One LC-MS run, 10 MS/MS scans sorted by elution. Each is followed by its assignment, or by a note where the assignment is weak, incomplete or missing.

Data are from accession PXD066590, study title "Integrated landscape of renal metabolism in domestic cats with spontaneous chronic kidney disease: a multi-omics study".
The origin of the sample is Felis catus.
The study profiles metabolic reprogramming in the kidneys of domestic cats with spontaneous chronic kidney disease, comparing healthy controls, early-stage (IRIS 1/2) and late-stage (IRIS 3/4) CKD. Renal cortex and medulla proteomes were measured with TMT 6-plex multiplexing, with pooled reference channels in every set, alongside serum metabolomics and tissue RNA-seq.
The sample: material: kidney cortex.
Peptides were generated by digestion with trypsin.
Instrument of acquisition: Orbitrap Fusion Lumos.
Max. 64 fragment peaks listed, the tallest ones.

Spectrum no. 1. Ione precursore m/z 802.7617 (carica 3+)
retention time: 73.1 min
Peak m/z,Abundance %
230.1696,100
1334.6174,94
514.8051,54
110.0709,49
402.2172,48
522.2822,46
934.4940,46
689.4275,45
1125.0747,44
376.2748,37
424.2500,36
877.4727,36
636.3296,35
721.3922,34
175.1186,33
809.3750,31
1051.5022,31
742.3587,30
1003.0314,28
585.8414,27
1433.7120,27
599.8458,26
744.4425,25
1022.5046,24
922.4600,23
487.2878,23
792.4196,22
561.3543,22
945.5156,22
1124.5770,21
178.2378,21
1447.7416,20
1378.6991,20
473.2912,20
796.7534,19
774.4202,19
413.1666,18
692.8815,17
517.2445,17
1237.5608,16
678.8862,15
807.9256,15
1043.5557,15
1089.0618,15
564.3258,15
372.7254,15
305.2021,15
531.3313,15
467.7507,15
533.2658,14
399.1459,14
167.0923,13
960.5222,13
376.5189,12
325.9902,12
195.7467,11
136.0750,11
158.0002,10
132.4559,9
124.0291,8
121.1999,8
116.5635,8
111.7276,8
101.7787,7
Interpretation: (+229.16)-GN(+0.98)DK(+229.16)VPGAWTEAC(+57.02)GQK(+229.16)
Estimated confidence: 98%
Modifications: a TMT 6/10/11-plex tag on the N-terminus, deamidation on N2, a TMT 6/10/11-plex tag on K4, carbamidomethylation on C13 and a TMT 6/10/11-plex tag on K16; Formula: C96[13C]12H171N24[15N]3O32S; Theoretical neutral mass: 2405.2618 Da; Error: +0.6 ppm; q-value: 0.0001; Taxon: Felis catus
Matched peaks:
- 230.1696: intact tag
- 376.2748: y1
- 402.2172: b2
- 487.2878: b5++
- 517.2445: b3
- 561.3543: y3
- 564.3258: b7++
- 599.8458: b8++
- 692.8815: b9++
- 721.3922: y4
- 792.4196: y5
- 796.7534: parent-H2O+++
- 807.9256: b11++
- 945.5156: y13++
- 1003.0314: y14++
- 1022.5046: y7
- 1433.7120: y11

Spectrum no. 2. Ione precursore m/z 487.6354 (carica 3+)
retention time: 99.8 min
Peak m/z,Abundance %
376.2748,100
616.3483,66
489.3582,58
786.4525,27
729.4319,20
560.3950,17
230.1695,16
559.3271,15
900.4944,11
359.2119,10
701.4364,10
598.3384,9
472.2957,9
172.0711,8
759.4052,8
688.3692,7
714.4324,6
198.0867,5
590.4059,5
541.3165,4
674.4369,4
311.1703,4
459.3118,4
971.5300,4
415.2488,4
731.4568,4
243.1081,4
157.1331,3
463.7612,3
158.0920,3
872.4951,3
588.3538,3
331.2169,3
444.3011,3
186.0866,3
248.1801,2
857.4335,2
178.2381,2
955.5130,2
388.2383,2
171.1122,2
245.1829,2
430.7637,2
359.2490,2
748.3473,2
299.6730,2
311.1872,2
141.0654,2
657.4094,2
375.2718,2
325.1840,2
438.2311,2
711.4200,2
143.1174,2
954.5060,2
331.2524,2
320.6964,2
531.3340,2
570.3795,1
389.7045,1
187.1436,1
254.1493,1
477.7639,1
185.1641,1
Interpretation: (+229.16)-ELSGLGNALK(+229.16) selected as M+1
Estimated confidence: 99%
Modifications: a TMT 6/10/11-plex tag on the N-terminus and a TMT 6/10/11-plex tag on K10; Formula: C59[13C]8H116N14[15N]2O19; Theoretical neutral mass: 1458.8812 Da; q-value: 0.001; Taxon: Felis catus
Matched peaks:
- 143.1174: internal GL-CO
- 158.0920: internal NA-CO
- 171.1122: internal GL
- 172.0711: internal GN
- 186.0866: internal NA
- 230.1695: intact tag
- 243.1081: internal GNA
- 245.1829: y2++
- 331.2169: a1
- 359.2119: b1
- 359.2490: y1-NH3
- 376.2748: y1
- 444.3011: a2
- 472.2957: b2
- 489.3582: y2
- 531.3340: a3
- 541.3165: b3-H2O
- 559.3271: b3
- 560.3950: y3
- 588.3538: a4
- 598.3384: b4-H2O
- 616.3483: b4
- 657.4094: y4-NH3
- 674.4369: y4
- 701.4364: a5
- 711.4200: b5-H2O
- 714.4324: y5-NH3
- 729.4319: b5
- 731.4568: y5
- 786.4525: b6
- 872.4951: a7
- 900.4944: b7
- 954.5060: b8-NH3
- 955.5130: b8-NH3 isotope
- 971.5300: b8

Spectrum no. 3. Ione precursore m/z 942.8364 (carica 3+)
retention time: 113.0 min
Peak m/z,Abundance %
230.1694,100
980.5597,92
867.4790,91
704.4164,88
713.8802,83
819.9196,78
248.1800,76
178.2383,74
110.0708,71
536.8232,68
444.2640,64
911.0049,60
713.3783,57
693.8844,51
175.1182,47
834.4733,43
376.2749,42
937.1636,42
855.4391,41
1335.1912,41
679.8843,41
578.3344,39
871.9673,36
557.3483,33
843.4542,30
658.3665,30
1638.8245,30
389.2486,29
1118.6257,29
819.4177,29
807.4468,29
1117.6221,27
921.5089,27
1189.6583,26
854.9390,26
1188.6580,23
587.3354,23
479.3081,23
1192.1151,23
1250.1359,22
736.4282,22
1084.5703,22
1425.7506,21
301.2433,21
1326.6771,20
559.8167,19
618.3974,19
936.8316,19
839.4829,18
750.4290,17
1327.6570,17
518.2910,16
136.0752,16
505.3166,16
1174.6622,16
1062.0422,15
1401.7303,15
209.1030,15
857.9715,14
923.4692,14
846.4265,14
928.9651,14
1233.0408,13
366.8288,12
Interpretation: (+229.16)-QIK(+229.16)EN(+0.98)ENAINEYSSELEK(+229.16)
Estimated confidence: 90%
Could also be: (+229.16)-QIK(+229.16)ENEN(+0.98)AINEYSSELEK(+229.16) [5%]
The peaks do not settle the modification site.
Modifications: a TMT 6/10/11-plex tag on the N-terminus, a TMT 6/10/11-plex tag on K3, deamidation on N5 and a TMT 6/10/11-plex tag on K18; Formula: C114[13C]12H203N26[15N]3O43; Theoretical neutral mass: 2825.4903 Da; Error: -1.0 ppm; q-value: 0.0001; Taxon: Felis catus
Matched peaks (best match):
- 136.0752: Y immonium
- 230.1694: intact tag
- 376.2749: y1
- 479.3081: b4++
- 505.3166: y2
- 536.8232: b5++
- 618.3974: y3
- 658.3665: b7++
- 693.8844: b8++
- 750.4290: b9++
- 807.4468: b10++
- 834.4733: y5
- 871.9673: b11++
- 921.5089: y6
- 936.8316: parent-H2O+++
- 937.1636: parent-NH3+++
- 1084.5703: y7
- 1327.6570: y9

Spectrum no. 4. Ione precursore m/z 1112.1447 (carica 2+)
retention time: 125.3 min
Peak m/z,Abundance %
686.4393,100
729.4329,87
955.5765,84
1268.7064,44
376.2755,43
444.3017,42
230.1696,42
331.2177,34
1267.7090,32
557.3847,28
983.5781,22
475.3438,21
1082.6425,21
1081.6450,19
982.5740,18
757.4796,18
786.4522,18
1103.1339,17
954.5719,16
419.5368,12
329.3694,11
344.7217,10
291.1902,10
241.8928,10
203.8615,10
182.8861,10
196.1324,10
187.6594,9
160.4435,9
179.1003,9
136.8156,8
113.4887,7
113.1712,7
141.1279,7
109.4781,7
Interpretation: (+229.16)-TLLGDGPVVADPTAPNVK(+229.16) selected as M+1
Estimated confidence: 99%
Modifications: a TMT 6/10/11-plex tag on the N-terminus and a TMT 6/10/11-plex tag on K18; Formula: C94[13C]8H170N22[15N]2O30; Theoretical neutral mass: 2221.2724 Da; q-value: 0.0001; Taxon: Felis catus
Matched peaks:
- 230.1696: intact tag
- 331.2177: b1
- 376.2755: y1
- 444.3017: b2
- 475.3438: y2
- 557.3847: b3
- 686.4393: y4
- 729.4329: b5
- 757.4796: y5
- 786.4522: b6
- 955.5765: y7
- 982.5740: b8
- 983.5781: b8 isotope
- 1081.6450: b9
- 1082.6425: b9 isotope
- 1103.1339: parent-NH3++
- 1267.7090: b11
- 1268.7064: b11 isotope

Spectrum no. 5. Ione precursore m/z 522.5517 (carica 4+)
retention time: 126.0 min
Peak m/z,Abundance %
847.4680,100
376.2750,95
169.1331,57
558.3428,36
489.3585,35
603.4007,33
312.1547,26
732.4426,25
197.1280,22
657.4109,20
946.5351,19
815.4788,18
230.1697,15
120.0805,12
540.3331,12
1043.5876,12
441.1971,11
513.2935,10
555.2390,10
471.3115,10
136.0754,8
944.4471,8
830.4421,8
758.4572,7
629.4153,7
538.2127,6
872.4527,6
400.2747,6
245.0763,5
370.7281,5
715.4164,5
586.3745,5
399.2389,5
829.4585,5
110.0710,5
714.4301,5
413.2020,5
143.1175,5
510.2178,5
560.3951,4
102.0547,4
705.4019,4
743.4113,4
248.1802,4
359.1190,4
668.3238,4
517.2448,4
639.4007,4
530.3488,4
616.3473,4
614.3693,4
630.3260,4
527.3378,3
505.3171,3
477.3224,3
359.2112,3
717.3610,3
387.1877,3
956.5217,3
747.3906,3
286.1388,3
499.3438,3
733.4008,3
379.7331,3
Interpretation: (+229.16)-LGASVTGIDPVDENIK(+229.16) selected as M+1
Estimated confidence: 99%
Modifications: a TMT 6/10/11-plex tag on the N-terminus and a TMT 6/10/11-plex tag on K16; Formula: C86[13C]8H158N20[15N]2O30; Theoretical neutral mass: 2085.1723 Da; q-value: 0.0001; Taxon: Felis catus
Matched peaks:
- 102.0547: E immonium
- 169.1331: internal PV-CO
- 197.1280: internal PV
- 230.1697: intact tag
- 245.0763: internal DE
- 286.1388: internal GID
- 312.1547: internal DPV
- 359.1190: internal DEN
- 376.2750: y1
- 387.1877: internal TGID
- 400.2747: b2
- 441.1971: internal PVDE
- 471.3115: b3
- 489.3585: y2
- 513.2935: y7-H2O++
- 530.3488: a4
- 540.3331: b4-H2O
- 555.2390: internal PVDEN
- 558.3428: b4
- 586.3745: y3-NH3
- 603.4007: y3
- 629.4153: a5
- 639.4007: b5-H2O
- 657.4109: b5
- 668.3238: internal PVDENI
- 714.4301: y4-H2O
- 715.4164: y4-NH3
- 732.4426: y4
- 758.4572: b6
- 815.4788: b7
- 829.4585: y5-H2O
- 830.4421: y5-NH3
- 847.4680: y5
- 946.5351: y6
- 1043.5876: b9

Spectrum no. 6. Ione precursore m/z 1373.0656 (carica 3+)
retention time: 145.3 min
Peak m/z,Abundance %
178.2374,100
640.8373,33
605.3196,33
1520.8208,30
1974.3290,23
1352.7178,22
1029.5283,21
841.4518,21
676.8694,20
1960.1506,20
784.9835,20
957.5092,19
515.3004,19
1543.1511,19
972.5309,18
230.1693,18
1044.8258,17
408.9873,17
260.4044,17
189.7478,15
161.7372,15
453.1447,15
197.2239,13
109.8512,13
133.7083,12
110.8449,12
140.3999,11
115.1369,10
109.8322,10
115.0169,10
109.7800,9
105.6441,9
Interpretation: (+229.16)-GDIPASTTGPTAAAQIISAAGDTLSVPAPAVQHEESVK(+229.16) selected as M+1
Estimated confidence: 60%
Matched peaks:
- 230.1693: intact tag
- 515.3004: b3
- 676.8694: y10++
- 957.5092: y6
- 972.5309: b8
- 1029.5283: b9
- 1352.7178: y10
- 1520.8208: y12

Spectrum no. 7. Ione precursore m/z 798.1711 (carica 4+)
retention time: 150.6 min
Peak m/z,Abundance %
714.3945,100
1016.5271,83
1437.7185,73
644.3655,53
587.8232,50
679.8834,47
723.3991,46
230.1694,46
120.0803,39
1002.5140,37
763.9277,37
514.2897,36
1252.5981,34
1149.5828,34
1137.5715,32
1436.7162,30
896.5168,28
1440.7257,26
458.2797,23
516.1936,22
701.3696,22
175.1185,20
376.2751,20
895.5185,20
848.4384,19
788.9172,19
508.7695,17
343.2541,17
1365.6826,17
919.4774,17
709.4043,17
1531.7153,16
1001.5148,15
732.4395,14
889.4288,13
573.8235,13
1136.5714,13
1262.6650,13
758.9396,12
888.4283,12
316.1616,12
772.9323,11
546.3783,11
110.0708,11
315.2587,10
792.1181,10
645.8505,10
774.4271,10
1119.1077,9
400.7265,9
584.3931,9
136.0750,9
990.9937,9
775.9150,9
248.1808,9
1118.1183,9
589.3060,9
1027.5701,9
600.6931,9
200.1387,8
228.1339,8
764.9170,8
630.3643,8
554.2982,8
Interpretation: (+229.16)-LRDADVQFLASVLPSDTDPAFFEHLR selected as M+1
Estimated confidence: 98%
Modifications: a TMT 6/10/11-plex tag on the N-terminus; Formula: C142[13C]4H223N36[15N]O43; Theoretical neutral mass: 3187.6505 Da; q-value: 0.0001; Taxon: Felis catus
Matched peaks:
- 110.0708: H immonium
- 120.0803: F immonium
- 175.1185: y1
- 200.1387: internal VQ-CO
- 228.1339: internal VQ
- 230.1694: intact tag
- 315.2587: a1
- 343.2541: b1
- 400.7265: b5++
- 508.7695: y8++
- 514.2897: b7++
- 516.1936: internal PSDTD
- 554.2982: y4
- 587.8232: b8++
- 644.3655: b9++
- 679.8834: b10++
- 701.3696: y5
- 714.3945: b11-H2O++
- 723.3991: b11++
- 763.9277: b12-H2O++
- 772.9323: b12++
- 848.4384: y6
- 919.4774: y7
- 1016.5271: y8
- 1027.5701: b7
- 1136.5714: y20-H2O++
- 1531.7153: y13

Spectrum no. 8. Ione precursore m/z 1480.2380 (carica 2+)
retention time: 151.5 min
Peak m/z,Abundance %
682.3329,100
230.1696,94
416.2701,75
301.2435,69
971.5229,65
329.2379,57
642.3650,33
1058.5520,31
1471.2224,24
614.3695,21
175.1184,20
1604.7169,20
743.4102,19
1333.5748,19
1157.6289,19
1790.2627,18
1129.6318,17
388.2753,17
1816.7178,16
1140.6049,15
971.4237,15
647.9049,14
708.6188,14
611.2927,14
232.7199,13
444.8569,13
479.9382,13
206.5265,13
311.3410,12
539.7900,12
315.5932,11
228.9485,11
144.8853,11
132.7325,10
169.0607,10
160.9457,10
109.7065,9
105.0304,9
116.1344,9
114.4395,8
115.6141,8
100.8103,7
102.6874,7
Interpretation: (+229.16)-VSPETIDSVVVGNVFQSSSDAAYMAR selected as M+1
Estimated confidence: 85%
Modifications: a TMT 6/10/11-plex tag on the N-terminus; Formula: C125[13C]4H205N32[15N]O44S; Theoretical neutral mass: 2957.4643 Da; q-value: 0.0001; Taxon: Felis catus
Matched peaks:
- 175.1184: y1
- 230.1696: intact tag
- 301.2435: a1
- 329.2379: b1
- 388.2753: a2
- 416.2701: b2
- 611.2927: y5
- 614.3695: a4
- 642.3650: b4
- 682.3329: y6
- 743.4102: b5
- 971.4237: y9
- 971.5229: b7
- 1058.5520: b8
- 1129.6318: a9
- 1157.6289: b9
- 1333.5748: y12
- 1471.2224: parent-NH3++

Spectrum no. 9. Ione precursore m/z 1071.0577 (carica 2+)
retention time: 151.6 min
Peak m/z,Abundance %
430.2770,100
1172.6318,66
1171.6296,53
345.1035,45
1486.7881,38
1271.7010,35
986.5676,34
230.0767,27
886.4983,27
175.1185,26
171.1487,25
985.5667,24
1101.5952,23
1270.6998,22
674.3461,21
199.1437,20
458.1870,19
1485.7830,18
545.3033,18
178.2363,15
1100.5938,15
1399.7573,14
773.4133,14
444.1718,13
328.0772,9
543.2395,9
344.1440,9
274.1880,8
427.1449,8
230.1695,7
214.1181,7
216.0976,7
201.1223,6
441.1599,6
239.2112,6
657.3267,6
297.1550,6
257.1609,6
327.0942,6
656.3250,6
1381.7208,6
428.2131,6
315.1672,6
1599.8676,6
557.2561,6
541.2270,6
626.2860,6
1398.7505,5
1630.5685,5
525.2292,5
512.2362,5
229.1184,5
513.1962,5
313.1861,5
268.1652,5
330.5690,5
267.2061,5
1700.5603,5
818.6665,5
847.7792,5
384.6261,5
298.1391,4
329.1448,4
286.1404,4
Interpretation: VVNDDLSQVADVLVEDGVVR
Estimated confidence: 99%
Modifications: none; Formula: C91H153N25O34; Theoretical neutral mass: 2140.1012 Da; Error: -0.2 ppm; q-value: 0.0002; Taxon: Felis catus
Matched peaks:
- 171.1487: a2
- 175.1185: y1
- 199.1437: b2
- 201.1223: internal LS
- 214.1181: internal VN
- 216.0976: internal SQ
- 229.1184: internal DL
- 230.0767: internal ND
- 257.1609: y2-NH3
- 274.1880: y2
- 286.1404: internal VAD
- 297.1550: internal SQV-H2O
- 313.1861: b3
- 315.1672: internal SQV
- 329.1448: internal VND
- 344.1440: internal DDL
- 345.1035: internal NDD
- 428.2131: b4
- 430.2770: y4
- 444.1718: internal VNDD
- 458.1870: internal NDDL
- 525.2292: b5-H2O
- 543.2395: b5
- 545.3033: y5
- 656.3250: b6
- 674.3461: y6
- 773.4133: y7
- 886.4983: y8
- 985.5667: y9
- 1100.5938: y10
- 1171.6296: y11
- 1172.6318: y11 isotope
- 1270.6998: y12
- 1381.7208: y13-NH3
- 1398.7505: y13
- 1485.7830: y14

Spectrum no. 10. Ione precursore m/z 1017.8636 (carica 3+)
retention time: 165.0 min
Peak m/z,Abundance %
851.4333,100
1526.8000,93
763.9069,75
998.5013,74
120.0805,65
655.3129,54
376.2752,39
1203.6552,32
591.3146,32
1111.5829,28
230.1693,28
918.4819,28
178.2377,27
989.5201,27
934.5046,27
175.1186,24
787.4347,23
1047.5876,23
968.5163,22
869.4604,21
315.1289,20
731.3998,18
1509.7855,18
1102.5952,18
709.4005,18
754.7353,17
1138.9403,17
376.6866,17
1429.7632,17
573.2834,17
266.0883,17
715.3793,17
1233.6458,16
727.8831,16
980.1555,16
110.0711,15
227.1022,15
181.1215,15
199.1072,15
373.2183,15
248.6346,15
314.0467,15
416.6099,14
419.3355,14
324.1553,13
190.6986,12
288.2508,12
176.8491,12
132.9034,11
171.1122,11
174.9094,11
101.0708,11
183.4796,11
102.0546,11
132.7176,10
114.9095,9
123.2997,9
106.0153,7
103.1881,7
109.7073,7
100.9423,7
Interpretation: (+229.16)-M(+15.99)MFPVFLGEQVPPETLASTLAELER selected as M+1
Estimated confidence: 65%
Could also be: (+229.16)-MM(+15.99)FPVFLGEQVPPETLASTLAELER selected as M+1 [25%]
The peaks do not settle the modification site.
Matched peaks (best match):
- 101.0708: Q immonium
- 102.0546: E immonium
- 120.0805: F immonium
- 171.1122: internal LG
- 175.1186: y1
- 199.1072: internal PE-CO
- 227.1022: internal PE
- 230.1693: intact tag
- 315.1289: internal GEQ
- 324.1553: internal PPE
- 591.3146: b3-CH4SO
- 655.3129: b3
- 715.3793: y13++
- 763.9069: y14++
- 787.4347: b5-CH4SO
- 851.4333: b5
- 918.4819: y8
- 934.5046: b6-CH4SO
- 989.5201: y9
- 998.5013: b6
- 1047.5876: b7-CH4SO
- 1111.5829: b7
- 1203.6552: y11
- 1233.6458: b9-CH4SO
- 1509.7855: y14-NH3
- 1526.8000: y14